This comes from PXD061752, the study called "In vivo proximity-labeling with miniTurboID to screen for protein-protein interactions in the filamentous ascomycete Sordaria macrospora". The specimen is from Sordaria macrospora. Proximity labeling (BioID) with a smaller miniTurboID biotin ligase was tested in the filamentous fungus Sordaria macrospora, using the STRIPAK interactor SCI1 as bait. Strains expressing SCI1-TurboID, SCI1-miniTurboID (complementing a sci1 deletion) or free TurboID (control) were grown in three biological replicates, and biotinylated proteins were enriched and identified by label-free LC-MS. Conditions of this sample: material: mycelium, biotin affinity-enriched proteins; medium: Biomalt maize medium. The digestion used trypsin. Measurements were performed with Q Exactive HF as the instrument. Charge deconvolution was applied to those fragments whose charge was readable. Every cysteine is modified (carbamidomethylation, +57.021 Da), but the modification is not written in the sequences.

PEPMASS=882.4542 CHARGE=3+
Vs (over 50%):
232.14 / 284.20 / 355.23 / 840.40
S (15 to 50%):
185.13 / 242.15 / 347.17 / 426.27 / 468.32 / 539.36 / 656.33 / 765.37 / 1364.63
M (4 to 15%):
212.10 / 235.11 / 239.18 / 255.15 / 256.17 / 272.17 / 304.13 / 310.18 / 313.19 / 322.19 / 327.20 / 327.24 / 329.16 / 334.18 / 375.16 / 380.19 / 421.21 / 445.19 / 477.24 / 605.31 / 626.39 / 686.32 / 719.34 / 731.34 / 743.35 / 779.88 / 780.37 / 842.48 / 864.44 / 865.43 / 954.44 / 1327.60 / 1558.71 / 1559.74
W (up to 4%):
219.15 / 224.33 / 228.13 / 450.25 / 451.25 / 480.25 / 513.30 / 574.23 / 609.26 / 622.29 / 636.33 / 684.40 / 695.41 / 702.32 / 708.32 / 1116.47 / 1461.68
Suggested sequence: AIVAIASSFVQPPPGQQNPGPQNN(+0.98)GR
Est. probability: 0.98
Alternative assignments: none in contention
PTMs: deamidation on N24
Molecular formula: C115H181N35O37
Mass error: +1.9 ppm
Explained intensity: 65%
Bonds covered: 15 of 25
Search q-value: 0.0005
From protein: PRO22 (pro22, A0A8S8ZZ05)
Location: 660-685
Taxon: Sordaria macrospora
Assigned peaks: 232.14 y2 | 347.17 y3 | 686.32 y6 | 743.35 y7 | 840.40 y8 | 954.44 y9 | 1364.63 y13 | 1461.68 y14 | 731.34 y14^2+ | 779.88 y15^2+ | 185.13 b2 | 284.20 b3 | 355.23 b4 | 468.32 b5 | 539.36 b6 | 626.39 b7 | 329.16 y3-H2O | 695.41 b8-H2O | 842.48 b9-H2O | 327.24 a4 | 212.10 internal NP | 228.13 internal VQ | 235.11 internal SF | 256.17 internal AIA | 380.19 internal PPGQ | 421.21 internal SSFV | 477.24 internal PPPGQ | 605.31 internal PPPGQQ | 609.26 internal PGPQNN(+0.98) | 622.29 internal PPGQQN